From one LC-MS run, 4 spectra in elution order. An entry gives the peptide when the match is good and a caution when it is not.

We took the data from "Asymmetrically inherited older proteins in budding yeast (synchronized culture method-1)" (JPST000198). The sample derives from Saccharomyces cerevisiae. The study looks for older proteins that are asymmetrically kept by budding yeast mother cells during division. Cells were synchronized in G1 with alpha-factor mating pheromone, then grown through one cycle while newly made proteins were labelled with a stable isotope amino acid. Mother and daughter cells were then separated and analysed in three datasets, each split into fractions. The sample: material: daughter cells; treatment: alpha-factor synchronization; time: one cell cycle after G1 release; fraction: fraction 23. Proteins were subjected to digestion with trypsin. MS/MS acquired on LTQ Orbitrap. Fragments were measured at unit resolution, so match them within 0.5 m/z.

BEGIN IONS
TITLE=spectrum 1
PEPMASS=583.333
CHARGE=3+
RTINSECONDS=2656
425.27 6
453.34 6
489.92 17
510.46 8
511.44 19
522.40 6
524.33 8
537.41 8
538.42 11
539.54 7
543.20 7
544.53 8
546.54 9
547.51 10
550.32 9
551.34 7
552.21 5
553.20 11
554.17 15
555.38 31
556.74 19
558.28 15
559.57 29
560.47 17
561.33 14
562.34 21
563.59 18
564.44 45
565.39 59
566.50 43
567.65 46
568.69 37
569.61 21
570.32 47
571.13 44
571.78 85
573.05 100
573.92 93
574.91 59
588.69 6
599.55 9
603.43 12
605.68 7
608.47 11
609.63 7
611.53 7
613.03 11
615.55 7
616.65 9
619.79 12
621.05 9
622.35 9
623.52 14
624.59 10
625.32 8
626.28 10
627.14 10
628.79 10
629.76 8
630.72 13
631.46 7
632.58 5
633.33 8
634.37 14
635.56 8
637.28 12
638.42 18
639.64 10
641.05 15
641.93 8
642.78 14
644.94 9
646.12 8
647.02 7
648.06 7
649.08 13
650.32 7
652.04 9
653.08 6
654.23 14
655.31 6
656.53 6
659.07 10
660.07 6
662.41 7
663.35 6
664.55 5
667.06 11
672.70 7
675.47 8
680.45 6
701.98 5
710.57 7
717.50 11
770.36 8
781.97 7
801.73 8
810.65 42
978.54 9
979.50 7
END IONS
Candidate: KGEVEVKPNGSVVIHR (very likely)
Annotated peaks: y3 at 425.27 | y4 at 524.33 | y5 at 623.52 | y9 at 978.54 | y9^2 at 489.92 | y11^2 at 603.43 | y13^2 at 717.50 | y14^2 at 781.97 | y15^2 at 810.65 | b5 at 543.20 | b7 at 770.36 | b11^2 at 563.59 | b12^2 at 613.03 | b13^2 at 662.41 | y9 M+1 at 979.50

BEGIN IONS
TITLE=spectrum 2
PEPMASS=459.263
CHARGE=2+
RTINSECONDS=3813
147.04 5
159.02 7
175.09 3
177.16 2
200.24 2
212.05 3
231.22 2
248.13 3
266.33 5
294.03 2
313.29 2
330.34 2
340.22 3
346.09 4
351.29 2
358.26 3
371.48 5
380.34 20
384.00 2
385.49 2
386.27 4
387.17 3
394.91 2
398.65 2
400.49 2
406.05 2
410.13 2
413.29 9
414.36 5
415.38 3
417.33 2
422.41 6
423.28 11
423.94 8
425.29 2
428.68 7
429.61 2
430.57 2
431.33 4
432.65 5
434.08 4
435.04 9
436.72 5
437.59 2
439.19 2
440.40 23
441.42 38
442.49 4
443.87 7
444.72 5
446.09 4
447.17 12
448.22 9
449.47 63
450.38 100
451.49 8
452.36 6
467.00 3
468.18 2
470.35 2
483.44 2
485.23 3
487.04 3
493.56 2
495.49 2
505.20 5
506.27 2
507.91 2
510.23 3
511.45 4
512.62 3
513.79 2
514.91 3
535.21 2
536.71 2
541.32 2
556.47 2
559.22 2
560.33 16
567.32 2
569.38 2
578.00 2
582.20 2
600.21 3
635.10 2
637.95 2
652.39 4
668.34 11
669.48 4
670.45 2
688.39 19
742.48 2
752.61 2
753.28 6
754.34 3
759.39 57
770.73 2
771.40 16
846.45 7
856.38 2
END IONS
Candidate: no confident match

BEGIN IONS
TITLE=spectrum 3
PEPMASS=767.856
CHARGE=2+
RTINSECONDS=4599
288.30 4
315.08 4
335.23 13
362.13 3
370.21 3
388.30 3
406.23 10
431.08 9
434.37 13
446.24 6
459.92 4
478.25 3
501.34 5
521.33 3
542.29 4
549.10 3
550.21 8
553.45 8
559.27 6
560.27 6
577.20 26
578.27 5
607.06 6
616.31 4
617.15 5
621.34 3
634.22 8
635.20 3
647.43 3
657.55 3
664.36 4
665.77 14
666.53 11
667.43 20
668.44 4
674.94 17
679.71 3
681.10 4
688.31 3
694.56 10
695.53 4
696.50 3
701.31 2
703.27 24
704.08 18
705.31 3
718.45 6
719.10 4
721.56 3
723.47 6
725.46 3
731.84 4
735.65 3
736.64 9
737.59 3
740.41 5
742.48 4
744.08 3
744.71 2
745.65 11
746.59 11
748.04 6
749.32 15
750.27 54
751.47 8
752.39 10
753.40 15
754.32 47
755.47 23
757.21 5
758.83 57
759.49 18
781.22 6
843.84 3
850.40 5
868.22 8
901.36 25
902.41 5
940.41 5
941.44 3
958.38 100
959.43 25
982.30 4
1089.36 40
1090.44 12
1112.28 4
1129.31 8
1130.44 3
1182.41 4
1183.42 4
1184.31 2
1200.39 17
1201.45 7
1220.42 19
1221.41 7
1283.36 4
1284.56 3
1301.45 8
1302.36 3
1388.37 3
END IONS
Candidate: VSQMMGFSNFATSK (near certain)
Annotated peaks: y3 at 335.23 | y4 at 406.23 | y6 at 667.43 | y7 at 754.32 | y8 at 901.36 | y9 at 958.38 | y10 at 1089.36 | y11 at 1220.42 | y12^2 at 674.94 | b3 at 315.08 | b4 at 446.24 | b5 at 577.20 | b6 at 634.22 | b7 at 781.22 | b8 at 868.22 | b9 at 982.30 | b10 at 1129.31 | b11 at 1200.39 | b12 at 1301.45 | y9-H2O at 940.41 | y12-H2O^2 at 665.77 | b5-H2O at 559.27 | b6-H2O at 616.31 | b6-NH3 at 617.15 | b8-H2O at 850.40 | b11-H2O at 1182.41 | b11-NH3 at 1183.42 | a5 at 549.10 | prec-H2O^2 at 758.83 | b5 M+1 at 578.27 | b6 M+1 at 635.20 | y6 M+1 at 668.44 | y7 M+1 at 755.47 | y8 M+1 at 902.41 | y9 M+1 at 959.43 | y10 M+1 at 1090.44 | b10 M+1 at 1130.44 | b11-NH3 M+1 at 1184.31 | b11 M+1 at 1201.45 | y11 M+1 at 1221.41 | b12 M+1 at 1302.36

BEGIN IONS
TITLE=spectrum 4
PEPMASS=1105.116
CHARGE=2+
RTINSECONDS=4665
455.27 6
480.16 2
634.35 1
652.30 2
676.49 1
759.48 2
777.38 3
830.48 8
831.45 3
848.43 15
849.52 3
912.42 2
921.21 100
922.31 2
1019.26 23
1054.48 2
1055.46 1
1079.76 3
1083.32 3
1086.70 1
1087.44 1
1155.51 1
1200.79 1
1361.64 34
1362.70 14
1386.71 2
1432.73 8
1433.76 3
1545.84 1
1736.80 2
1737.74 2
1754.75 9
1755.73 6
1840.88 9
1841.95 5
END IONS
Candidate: ATPVPPTLAPPLPNTTSVPPNK (very likely)
Annotated peaks: y4 at 455.27 | y10 at 1054.48 | y13 at 1361.64 | y14 at 1432.73 | y15 at 1545.84 | y18 at 1840.88 | y18^2 at 921.21 | y20^2 at 1019.26 | b8 at 777.38 | b9 at 848.43 | b18 at 1754.75 | b9-H2O at 830.48 | b9-H2O M+1 at 831.45 | b9 M+1 at 849.52 | y10 M+1 at 1055.46 | y13 M+1 at 1362.70 | y14 M+1 at 1433.76 | b18 M+1 at 1755.73 | y18 M+1 at 1841.95